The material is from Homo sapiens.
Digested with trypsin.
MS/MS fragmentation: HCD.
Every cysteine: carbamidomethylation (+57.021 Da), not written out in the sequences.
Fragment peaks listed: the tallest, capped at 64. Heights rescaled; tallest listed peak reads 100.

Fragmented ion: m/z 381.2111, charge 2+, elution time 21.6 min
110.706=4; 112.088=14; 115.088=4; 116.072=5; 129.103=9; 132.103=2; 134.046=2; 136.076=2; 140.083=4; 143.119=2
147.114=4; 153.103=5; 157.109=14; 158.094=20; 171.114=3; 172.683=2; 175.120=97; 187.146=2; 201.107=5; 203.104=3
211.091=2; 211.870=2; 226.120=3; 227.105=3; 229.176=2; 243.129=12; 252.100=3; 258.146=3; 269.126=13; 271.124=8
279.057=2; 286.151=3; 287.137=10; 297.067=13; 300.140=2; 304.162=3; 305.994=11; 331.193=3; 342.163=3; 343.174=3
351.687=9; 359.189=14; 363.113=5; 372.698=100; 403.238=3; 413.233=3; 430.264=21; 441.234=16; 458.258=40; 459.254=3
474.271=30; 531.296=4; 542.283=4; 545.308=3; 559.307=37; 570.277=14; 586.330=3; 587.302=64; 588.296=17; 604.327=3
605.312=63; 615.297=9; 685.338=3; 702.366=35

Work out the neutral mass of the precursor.
A neutral mass of 760.408 Da follows from (m/z − 1.00728) × 2.

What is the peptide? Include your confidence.
  RMAVER, 98%

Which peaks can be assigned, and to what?
imm(R-17) = 112.088, AV-28 internal = 143.119, y1-18 = 157.109, y1-17 = 158.094, AV internal = 171.114, y1 = 175.120, b2-17 = 271.124, y2-18 = 286.151, y2-17 = 287.137, y2 = 304.162, a3 = 331.193, b3-17 = 342.163, b3 = 359.189, p-17^2+ = 372.698, a4 = 430.264, b4-17 = 441.234, b4 = 458.258, y4 = 474.271, a5 = 559.307, b5-17 = 570.277, b5 = 587.302, y5 = 605.312

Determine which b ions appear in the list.
b3, b4 and b5.

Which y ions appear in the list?
y1, y2, y4 and y5.

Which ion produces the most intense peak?
m/z 372.698 is identified as p-17^2+, representing the whole peptide after loss of ammonia.

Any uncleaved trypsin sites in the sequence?
Yes; the enzyme missed 1, after R1.